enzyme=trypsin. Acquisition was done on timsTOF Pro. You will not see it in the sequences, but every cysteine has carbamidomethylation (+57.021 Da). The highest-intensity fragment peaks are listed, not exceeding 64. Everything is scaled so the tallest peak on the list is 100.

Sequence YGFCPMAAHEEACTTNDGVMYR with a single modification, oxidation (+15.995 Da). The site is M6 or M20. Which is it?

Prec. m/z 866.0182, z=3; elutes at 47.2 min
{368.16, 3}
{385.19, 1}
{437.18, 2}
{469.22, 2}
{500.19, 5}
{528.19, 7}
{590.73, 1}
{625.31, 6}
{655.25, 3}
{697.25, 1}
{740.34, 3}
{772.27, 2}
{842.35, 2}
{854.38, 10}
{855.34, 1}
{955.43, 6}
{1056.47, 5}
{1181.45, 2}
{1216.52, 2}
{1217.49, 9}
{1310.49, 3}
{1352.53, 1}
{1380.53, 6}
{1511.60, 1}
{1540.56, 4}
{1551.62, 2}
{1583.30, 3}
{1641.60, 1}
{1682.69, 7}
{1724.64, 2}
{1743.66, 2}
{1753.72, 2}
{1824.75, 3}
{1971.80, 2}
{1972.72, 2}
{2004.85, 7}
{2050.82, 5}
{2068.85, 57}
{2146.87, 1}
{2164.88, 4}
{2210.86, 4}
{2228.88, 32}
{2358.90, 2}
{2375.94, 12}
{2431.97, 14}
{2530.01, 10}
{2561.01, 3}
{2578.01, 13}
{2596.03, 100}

M6 bears the modification, and the peptide is YGFCPM(ox)AAHEEACTTNDGVMYR. M6 accounts for y5 at 625.31, y7 at 854.38 and y14 at 1682.69, which M20 cannot do.

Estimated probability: 0.99
Assignments: 469.22 (y3), 625.31 (y5), 740.34 (y6), 854.38 (y7), 955.43 (y8), 1056.47 (y9), 1216.52 (y10), 1682.69 (y14), 1753.72 (y15), 1824.75 (y16), 1971.80 (y17), 2068.85 (y18), 2228.88 (y19), 2375.94 (y20), 368.16 (b3), 528.19 (b4), 772.27 (b6), 590.73 (b10 2+), 655.25 (b11 2+), 1380.53 (b12), 1540.56 (b13), 1641.60 (b14), 2004.85 (y18-CH4SO), 2050.82 (y18-H2O), 2164.88 (y19-CH4SO), 2210.86 (y19-H2O), 2358.90 (y20-NH3), 1724.64 (b15-H2O), 500.19 (a4), 1352.53 (a12), 2596.03 (precursor)